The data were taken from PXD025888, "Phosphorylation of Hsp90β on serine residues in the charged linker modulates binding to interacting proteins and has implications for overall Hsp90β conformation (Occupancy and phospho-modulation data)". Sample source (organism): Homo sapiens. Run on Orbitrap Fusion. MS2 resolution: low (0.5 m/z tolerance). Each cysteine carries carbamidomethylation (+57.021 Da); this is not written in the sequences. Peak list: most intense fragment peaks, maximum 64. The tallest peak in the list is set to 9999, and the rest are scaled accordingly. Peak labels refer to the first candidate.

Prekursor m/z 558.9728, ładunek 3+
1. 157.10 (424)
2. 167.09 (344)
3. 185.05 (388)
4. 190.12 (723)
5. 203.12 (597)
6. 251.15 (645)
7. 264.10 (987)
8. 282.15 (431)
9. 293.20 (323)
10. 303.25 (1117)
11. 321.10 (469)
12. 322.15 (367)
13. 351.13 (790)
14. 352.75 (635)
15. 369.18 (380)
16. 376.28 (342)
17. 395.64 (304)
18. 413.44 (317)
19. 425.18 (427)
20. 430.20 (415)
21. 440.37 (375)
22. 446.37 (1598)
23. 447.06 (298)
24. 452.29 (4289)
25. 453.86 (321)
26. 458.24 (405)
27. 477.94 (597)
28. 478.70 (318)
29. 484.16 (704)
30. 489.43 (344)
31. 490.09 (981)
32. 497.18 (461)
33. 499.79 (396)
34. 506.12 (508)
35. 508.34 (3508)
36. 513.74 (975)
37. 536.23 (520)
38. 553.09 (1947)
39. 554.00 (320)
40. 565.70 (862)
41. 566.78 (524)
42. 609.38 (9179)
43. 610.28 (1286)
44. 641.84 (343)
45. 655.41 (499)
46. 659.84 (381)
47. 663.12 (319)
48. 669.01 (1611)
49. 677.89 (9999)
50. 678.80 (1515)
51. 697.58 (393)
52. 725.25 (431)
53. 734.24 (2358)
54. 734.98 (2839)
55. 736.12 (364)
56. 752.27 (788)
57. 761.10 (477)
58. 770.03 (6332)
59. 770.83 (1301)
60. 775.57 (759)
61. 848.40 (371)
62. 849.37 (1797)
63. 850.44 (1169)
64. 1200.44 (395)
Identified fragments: 185.05 y1, 282.15 y2, 497.18 y4, 655.41 y6, 752.27 y7, 849.37 y8, 425.18 y8²⁺, 508.34 y9²⁺, 565.70 y10²⁺, 609.38 y11²⁺, 677.89 y12²⁺, 452.29 y12³⁺, 734.24 y13²⁺, 490.09 y13³⁺, 770.03 y14²⁺, 513.74 y14³⁺, 321.10 b3, 458.24 b4, 697.58 b13²⁺, 167.09 y1-H2O, 264.10 y2-H2O, 669.01 y12-H2O²⁺, 446.37 y12-H2O³⁺, 190.12 b2-H2O, 303.25 b3-H2O, 440.37 b4-H2O, 293.20 a3, 553.09 precursor-H2O³⁺, 850.44 y8 13C
Suggested sequence: K(+8.01)ALHSDR(+10.01)PPSASQPR(+10.01), near certain, 99%
Mods: a heavy SILAC label on K1, a heavy SILAC label on R7 and a heavy SILAC label on R15
Elemental formula: C51[13C]18H115N15[15N]10O22
Calculated monoisotopic mass: 1673.8956 Da
Intensity explained: 72%
Observed mass: 1673.897 Da
Residues whose order the peaks leave open: S10-A11, S12-Q13